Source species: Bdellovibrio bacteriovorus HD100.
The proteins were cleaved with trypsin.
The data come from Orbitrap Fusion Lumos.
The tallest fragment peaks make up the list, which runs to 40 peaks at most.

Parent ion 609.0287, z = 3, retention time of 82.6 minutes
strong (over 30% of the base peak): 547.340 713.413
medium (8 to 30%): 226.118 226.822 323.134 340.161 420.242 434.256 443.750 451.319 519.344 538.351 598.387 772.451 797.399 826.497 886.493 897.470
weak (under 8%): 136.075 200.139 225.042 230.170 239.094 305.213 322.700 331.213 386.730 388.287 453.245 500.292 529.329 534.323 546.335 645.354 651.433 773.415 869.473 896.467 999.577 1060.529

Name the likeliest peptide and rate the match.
{"(tmtpro)-EIPQNLIDFK(tmtpro)": 0.99}

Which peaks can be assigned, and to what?
m/z 226.12: int. PQ
m/z 305.21: cleaved tag
m/z 340.16: int. PQN
m/z 434.26: b1+
m/z 451.32: y1+
m/z 453.25: int. IPQN
m/z 519.34: a2+
m/z 529.33: b2-H2O+
m/z 547.34: b2+
m/z 598.39: y2+
m/z 713.41: y3+
m/z 772.45: b4+
m/z 826.50: y4+
m/z 869.47: b5-NH3+
m/z 886.49: b5+
m/z 999.58: b6+